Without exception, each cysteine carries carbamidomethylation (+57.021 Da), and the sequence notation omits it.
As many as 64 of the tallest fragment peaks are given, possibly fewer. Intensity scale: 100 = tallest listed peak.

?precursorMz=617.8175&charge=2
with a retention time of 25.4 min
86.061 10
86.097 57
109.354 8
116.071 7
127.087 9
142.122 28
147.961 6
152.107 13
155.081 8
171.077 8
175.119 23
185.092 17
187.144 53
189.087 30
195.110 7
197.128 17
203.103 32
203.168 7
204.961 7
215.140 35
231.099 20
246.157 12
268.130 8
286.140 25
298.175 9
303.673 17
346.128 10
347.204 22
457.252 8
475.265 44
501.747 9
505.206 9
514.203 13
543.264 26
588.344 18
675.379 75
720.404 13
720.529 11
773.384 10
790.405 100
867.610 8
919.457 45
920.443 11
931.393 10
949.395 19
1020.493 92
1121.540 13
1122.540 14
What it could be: {"LTTEDSIQTAR": "almost certain, 99%"}
Modifications: none
Calculated monoisotopic mass: 1233.6201 Da
Error: +0.3 ppm
Bond coverage: 10 of 10
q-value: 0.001
Source protein: BP74 N-terminal domain-containing protein (DDB_G0287219, Q54KP3)
Location: 38-48
Species: Dictyostelium discoideum
Precursor neutral mass: 1233.620 Da
Stretches of unproven order: none
What each peak is: y7 790.405 | y9 1020.493 | y6 675.379 | immonium L/I 86.097 | a2 187.144 | y8 919.457 | y4 475.265 | b2 215.140 | int TT 203.103 | y1 175.119 | y3 347.204 | int TE 231.099 | y5 588.344 | int TT-H2O 185.092 | b2-H2O 197.128 | y10 isotope 1122.540 | y10 1121.540 | y2 246.157 | y7-NH3 773.384 | y9-H2O++ 501.747 | b3-H2O 298.175 | y4-H2O 457.252

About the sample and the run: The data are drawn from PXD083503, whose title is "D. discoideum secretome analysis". Sample: Dictyostelium discoideum. Sample conditions: material: culture supernatant (secretome); treatment: starvation; time: 6 h; medium: phosphate buffer-sorbitol with 100 µM CaCl2. The enzyme used for digestion was trypsin. The spectra were recorded on Q Exactive.